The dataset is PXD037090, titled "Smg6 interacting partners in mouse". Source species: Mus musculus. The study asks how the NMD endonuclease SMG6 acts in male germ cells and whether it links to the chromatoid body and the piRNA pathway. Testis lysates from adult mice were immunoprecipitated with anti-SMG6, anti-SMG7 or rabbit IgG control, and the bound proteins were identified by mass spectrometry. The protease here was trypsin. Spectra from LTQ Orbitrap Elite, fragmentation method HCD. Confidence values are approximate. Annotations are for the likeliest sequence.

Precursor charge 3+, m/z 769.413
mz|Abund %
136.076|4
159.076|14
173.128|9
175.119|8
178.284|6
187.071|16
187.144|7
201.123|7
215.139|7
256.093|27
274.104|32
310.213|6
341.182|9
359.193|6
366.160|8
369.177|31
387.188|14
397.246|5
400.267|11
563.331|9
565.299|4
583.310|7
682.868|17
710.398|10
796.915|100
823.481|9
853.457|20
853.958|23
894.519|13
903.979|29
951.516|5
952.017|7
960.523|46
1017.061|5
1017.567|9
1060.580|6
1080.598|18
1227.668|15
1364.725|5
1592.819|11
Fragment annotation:
175.12	y1 +R
400.27	y3 +PK
563.33	y4 +Y
710.40	y5 +F
823.48	y6 +L
894.52	y7 +A
1080.60	y8 +W
1227.67	y9 +F
1364.73	y10 +H
682.87	y10²⁺
1592.82	y12 +PM
796.92	y12²⁺
853.46	y13²⁺ +I
903.98	y14²⁺ +T
960.52	y15²⁺ +L
1017.06	y16²⁺ +I
1060.58	y17²⁺ +S
187.07	b2 +DA
274.10	b3 +S
387.19	b4 +I
951.52	y15-H2O²⁺
952.02	y15-NH3²⁺
256.09	b3-H2O
369.18	b4-H2O
583.31	b6-H2O
159.08	a2
359.19	a4
173.13	int. SI-CO
187.14	int. LT-CO
201.12	int. SI
215.14	int. LT
366.16	int. PMH
136.08	immonium Y
853.96	y13²⁺ M+1
1017.57	y16²⁺ M+1
Proposed sequence: DASILTIPMHFWALFYPKR [almost certain]
Modifications: none
Chemical formula: C112H164N26O25S
Intensity explained: 95%
Protein match: Piwi-like protein 2 (Piwil2, Q8CDG1)
Position in protein: 593-611
Taxon: Mus musculus
Neutral mass: 2305.217 Da
Order taken from the database: D1-A2, P8-M9, P17-K18